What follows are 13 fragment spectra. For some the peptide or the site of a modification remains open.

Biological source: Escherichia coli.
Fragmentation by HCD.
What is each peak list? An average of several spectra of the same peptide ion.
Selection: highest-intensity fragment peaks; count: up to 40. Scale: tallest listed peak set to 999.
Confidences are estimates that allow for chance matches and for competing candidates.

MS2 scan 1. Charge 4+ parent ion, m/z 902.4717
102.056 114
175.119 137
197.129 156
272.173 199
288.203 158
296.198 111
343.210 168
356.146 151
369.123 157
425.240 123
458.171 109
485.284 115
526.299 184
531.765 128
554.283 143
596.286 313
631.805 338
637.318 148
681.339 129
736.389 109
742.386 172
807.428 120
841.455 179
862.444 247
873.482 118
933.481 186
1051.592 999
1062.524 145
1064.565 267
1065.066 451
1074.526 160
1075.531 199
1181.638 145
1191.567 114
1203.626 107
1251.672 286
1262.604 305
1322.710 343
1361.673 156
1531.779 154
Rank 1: VRYEQSVAEEAVVAPVVEETVAAEPIVQEAAAPR
Match probability: 0.90
Modified residues: none
Stretches of unproven order: V1-V7, V13-A14, P15-V21, A23-E24, P25-I26, Q28-E29
Fragment annotation: 175.119 (y1), 272.173 (y2), 343.210 (y3), 485.284 (y5), 742.386 (y7), 841.455 (y8), 1051.592 (y10), 526.299 (y10^2), 1251.672 (y12), 1322.710 (y13), 862.444 (b7), 933.481 (b8), 1062.524 (b9), 531.765 (b9^2), 1191.567 (b10), 596.286 (b10^2), 1262.604 (b11), 631.805 (b11^2), 1361.673 (b12), 681.339 (b12^2), 1531.779 (b14), 1065.066 (y21-H2O^2), 197.129 (int PV), 296.198 (int PVV), 425.240 (int PVVE), 554.283 (int PVVEE), 102.056 (imm(E))

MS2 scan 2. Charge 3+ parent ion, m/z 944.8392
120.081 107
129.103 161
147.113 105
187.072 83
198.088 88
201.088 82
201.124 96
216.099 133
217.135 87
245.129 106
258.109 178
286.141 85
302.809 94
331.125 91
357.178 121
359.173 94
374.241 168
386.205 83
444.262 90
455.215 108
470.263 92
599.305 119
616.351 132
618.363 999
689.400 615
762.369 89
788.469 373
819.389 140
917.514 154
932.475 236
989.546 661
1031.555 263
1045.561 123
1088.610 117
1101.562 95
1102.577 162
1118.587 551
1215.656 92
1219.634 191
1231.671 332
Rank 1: VGEALEYGIIGIN[+0.9840]TGIISNEVAPFGGIK
Match probability: 0.99
Modified residues: deamidation on N13
Stretches of unproven order: V1-E3, N13-I16, P23-F24, G25-I27
Fragment annotation: 147.113 (y1), 374.241 (y4), 618.363 (y6), 689.400 (y7), 788.469 (y8), 917.514 (y9), 1031.555 (y10), 1118.587 (y11), 1231.671 (y12), 286.141 (b3), 357.178 (b4), 470.263 (b5), 599.305 (b6), 762.369 (b7), 819.389 (b8), 932.475 (b9), 1045.561 (b10), 1102.577 (b11), 1215.656 (b12), 1101.562 (y11-NH3), 129.103 (a2), 187.072 (int GE), 201.088 (int EA), 201.124 (int IS), 217.135 (int PF-CO), 245.129 (int PF), 258.109 (int GEA), 331.125 (int SNE), 359.173 (int PFGG), 120.081 (imm(F))

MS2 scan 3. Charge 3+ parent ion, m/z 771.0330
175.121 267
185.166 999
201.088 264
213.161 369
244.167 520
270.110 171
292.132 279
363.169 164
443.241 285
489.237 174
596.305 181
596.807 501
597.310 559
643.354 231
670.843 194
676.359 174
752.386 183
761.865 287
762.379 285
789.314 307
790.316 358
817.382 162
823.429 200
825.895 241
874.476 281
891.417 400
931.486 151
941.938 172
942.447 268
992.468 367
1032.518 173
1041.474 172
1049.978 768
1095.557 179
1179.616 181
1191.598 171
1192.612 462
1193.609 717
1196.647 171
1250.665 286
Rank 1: VLDTTMQMYEQWREQQPK
Match probability: 0.90
Modified residues: none
Stretches of unproven order: V1-L2, M8-Q16, P17-K18
Fragment annotation: 244.167 (y2), 761.865 (y11^2), 825.895 (y12^2), 891.417 (y13^2), 941.938 (y14^2), 992.468 (y15^2), 1049.978 (y16^2), 213.161 (b2), 817.382 (y12-NH3^2), 1041.474 (y16-NH3^2), 185.166 (a2), 762.379 (y11^2 iso1), 942.447 (y14^2 iso1)

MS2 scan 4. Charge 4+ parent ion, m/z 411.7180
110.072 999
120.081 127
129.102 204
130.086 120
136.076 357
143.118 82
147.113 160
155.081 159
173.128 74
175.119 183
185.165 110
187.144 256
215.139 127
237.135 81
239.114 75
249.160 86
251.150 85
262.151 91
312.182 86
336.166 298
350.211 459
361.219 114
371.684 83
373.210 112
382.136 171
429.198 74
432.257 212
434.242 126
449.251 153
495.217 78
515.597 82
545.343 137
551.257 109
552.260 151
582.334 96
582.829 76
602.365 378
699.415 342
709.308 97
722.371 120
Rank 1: VDEHLVDHPGLAVSR
Match probability: 0.99
Modified residues: none
Stretches of unproven order: D2-E3, L5-H8
Fragment annotation: 175.119 (y1), 262.151 (y2), 361.219 (y3), 432.257 (y4), 545.343 (y5), 602.365 (y6), 699.415 (y7), 350.211 (y7^2), 582.334 (y11^2), 434.242 (y12^3), 515.597 (y14^3), 155.081 (int PG), 251.150 (int HL), 382.136 (int DEH), 495.217 (int DEHL), 110.072 (imm(H)), 582.829 (y11^2 iso1)

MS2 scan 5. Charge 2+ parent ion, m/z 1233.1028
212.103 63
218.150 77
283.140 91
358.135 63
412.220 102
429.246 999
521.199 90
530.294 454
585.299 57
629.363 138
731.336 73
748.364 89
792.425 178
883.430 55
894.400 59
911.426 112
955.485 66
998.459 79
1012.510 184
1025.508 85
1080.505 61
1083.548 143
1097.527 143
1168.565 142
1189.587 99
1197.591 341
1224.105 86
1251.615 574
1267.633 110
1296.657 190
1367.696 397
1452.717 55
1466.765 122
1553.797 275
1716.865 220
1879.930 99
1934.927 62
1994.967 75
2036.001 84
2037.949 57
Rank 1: VKDQN[+0.9840]YYSVAVNAGYYVTPNAK
Match probability: 0.55
Could also be: VKDQNYYSVAVN[+0.9840]AGYYVTPNAK 0.45
Fragment annotation, assuming the first: 218.150 (y2), 429.246 (y4), 530.294 (y5), 629.363 (y6), 792.425 (y7), 955.485 (y8), 1012.510 (y9), 1083.548 (y10), 1197.591 (y11), 1296.657 (y12), 1367.696 (y13), 1466.765 (y14), 1553.797 (y15), 1716.865 (y16), 1879.930 (y17), 1994.967 (y18), 412.220 (y4-NH3), 731.336 (b6-H2O), 894.400 (b7-H2O), 1080.505 (b9-H2O), 1224.105 (precursor-H2O^2), 212.103 (int PN), 283.140 (int PNA)

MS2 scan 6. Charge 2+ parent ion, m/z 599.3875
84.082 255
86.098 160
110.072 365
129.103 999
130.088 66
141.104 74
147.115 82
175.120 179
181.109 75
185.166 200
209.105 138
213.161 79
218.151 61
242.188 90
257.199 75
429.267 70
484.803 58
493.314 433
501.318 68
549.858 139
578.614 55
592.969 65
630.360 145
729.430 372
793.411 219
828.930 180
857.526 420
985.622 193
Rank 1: VLKKVENIVR
Match probability: 0.99
Modified residues: none
Stretches of unproven order: N7-V9
Fragment annotation: 175.120 (y1), 501.318 (y4), 630.360 (y5), 729.430 (y6), 857.526 (y7), 429.267 (y7^2), 985.622 (y8), 493.314 (y8^2), 549.858 (y9^2), 213.161 (b2), 484.803 (y8-NH3^2), 185.166 (a2), 242.188 (int LK), 257.199 (int KK), 84.082 (imm(K-NH3)), 86.098 (imm(L/I))

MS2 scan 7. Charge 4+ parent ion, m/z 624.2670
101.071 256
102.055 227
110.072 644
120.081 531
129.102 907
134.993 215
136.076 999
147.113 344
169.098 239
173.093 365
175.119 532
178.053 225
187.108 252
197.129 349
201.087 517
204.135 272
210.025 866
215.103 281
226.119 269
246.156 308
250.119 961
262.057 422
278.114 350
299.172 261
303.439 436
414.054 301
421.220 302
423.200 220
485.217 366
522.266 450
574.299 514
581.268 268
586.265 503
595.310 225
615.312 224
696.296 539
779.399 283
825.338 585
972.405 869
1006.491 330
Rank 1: VDGLHYFSDN[+0.9840]KSEDGDQTYM[+15.9949]R
Match probability: 0.90
Modified residues: deamidation on N10 and oxidation on M20
Stretches of unproven order: V1-D2, G3-H5, Y6-Q17, Y19-M20
Fragment annotation: 175.119 (y1), 485.217 (y3), 586.265 (y4), 215.103 (b2), 522.266 (b5), 421.220 (y3-CH4SO), 187.108 (a2), 423.200 (int DGLH), 101.071 (imm(Q)), 102.055 (imm(E)), 110.072 (imm(H)), 120.081 (imm(F)), 136.076 (imm(Y))

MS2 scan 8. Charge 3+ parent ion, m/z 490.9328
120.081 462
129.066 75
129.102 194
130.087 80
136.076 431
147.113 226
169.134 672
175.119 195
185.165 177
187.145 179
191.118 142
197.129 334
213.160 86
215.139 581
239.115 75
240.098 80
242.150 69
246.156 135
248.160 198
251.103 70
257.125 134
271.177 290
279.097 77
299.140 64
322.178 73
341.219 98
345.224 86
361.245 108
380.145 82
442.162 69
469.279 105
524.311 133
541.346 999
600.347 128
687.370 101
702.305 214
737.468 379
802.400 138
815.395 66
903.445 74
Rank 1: VLQQVTDYYLTK
Match probability: 0.99
Modified residues: none
Stretches of unproven order: V1-L2
Fragment annotation: 147.113 (y1), 248.160 (y2), 361.245 (y3), 524.311 (y4), 687.370 (y5), 802.400 (y6), 903.445 (y7), 213.160 (b2), 341.219 (b3), 469.279 (b4), 129.102 (y1-H2O), 130.087 (y1-NH3), 185.165 (a2), 380.145 (int TDY), 442.162 (int DYY), 136.076 (imm(Y))

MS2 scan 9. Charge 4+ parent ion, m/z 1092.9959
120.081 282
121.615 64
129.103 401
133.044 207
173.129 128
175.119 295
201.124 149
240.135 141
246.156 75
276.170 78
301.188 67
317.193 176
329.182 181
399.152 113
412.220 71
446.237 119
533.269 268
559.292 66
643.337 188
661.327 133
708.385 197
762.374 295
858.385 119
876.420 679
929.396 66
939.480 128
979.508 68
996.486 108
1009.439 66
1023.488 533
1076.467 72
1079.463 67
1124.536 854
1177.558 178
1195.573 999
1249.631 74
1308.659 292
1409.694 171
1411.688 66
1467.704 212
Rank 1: VTGATC[+57.0215]NGESSDGFTFKPGEDVTC[+57.0215]VAGNTTIATFNTQSEAAR
Match probability: 0.90
Modified residues: carbamidomethylation on C6 and carbamidomethylation on C24
Stretches of unproven order: V1-T2, G3-A4, T5-D21, V22-T29
Fragment annotation: 175.119 (y1), 246.156 (y2), 317.193 (y3), 446.237 (y4), 533.269 (y5), 661.327 (y6), 762.374 (y7), 876.420 (y8), 1023.488 (y9), 1124.536 (y10), 1195.573 (y11), 1308.659 (y12), 1409.694 (y13), 201.124 (b2), 329.182 (b4), 1079.463 (b21^2), 1177.558 (y11-H2O), 240.135 (b3-H2O), 412.220 (b5-H2O), 173.129 (a2), 301.188 (a4), 276.170 (int FK), 399.152 (int PGED), 120.081 (imm(F)), 133.044 (imm(C(cam)))

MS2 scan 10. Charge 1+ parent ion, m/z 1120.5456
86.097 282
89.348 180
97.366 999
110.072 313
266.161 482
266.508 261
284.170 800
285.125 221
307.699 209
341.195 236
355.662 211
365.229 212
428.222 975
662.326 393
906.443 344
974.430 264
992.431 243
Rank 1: VDLMSFSGHK
Match probability: 0.99
Modified residues: none
Stretches of unproven order: V1-D2, L3-M4, S5-F6
Fragment annotation: 284.170 (y2), 341.195 (y3), 428.222 (y4), 662.326 (y6), 906.443 (y8), 974.430 (b9), 266.161 (y2-H2O), 86.097 (imm(L/I)), 110.072 (imm(H))

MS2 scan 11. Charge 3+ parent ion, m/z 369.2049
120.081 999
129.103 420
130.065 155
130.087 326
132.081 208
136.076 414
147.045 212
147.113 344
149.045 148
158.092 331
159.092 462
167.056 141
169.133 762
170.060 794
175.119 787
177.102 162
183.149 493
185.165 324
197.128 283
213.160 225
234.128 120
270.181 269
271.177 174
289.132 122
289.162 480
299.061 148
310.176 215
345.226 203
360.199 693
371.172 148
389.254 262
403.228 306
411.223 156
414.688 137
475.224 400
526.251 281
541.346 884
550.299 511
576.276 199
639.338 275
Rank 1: VLGFITDAGGR
Match probability: 0.99
Modified residues: none
Stretches of unproven order: V1-L2, F4-I5
Fragment annotation: 175.119 (y1), 289.162 (y3), 360.199 (y4), 475.224 (y5), 576.276 (y6), 213.160 (b2), 270.181 (b3), 158.092 (y1-NH3), 185.165 (a2), 120.081 (imm(F))

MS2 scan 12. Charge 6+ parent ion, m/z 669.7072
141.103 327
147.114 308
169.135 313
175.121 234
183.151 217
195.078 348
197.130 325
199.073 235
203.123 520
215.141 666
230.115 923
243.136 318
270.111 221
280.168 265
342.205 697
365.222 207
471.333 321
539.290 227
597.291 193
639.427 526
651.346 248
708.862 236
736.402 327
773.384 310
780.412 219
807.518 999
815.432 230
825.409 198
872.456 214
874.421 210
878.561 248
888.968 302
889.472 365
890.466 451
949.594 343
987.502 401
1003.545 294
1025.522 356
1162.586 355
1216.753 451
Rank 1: VKTNSSSSVLVGPLFGSSAPAPVTVGNTAAPAVAAPAPAPVKK
Match probability: 0.60
Fragment annotation: 147.114 (y1), 471.333 (y4), 639.427 (y6), 807.518 (y8), 878.561 (y9), 949.594 (y10), 1216.753 (y13), 890.466 (b9), 1003.545 (b10), 773.384 (b8-H2O), 872.456 (b9-H2O), 365.222 (int PAPV)

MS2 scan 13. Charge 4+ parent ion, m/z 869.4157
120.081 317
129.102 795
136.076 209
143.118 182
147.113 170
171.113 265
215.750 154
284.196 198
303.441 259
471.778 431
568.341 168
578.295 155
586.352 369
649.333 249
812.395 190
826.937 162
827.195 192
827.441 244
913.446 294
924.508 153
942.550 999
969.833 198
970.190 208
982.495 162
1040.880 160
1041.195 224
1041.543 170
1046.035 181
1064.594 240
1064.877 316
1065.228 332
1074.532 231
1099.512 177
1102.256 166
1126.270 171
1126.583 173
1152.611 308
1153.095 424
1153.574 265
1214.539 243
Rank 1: VDFDKDFFGKESFLTVSGQLN[+0.9840]GETYAC[+57.0215]ALSK
Match probability: 0.90
Modified residues: deamidation on N21 and carbamidomethylation on C27
Stretches of unproven order: V1-Q19, G22-E23, C27-S30
Fragment annotation: 147.113 (y1), 578.295 (y5), 649.333 (y6), 812.395 (y7), 913.446 (y8), 1099.512 (y10), 1214.539 (y11), 1074.532 (b19^2), 129.102 (y1-H2O), 120.081 (imm(F)), 136.076 (imm(Y))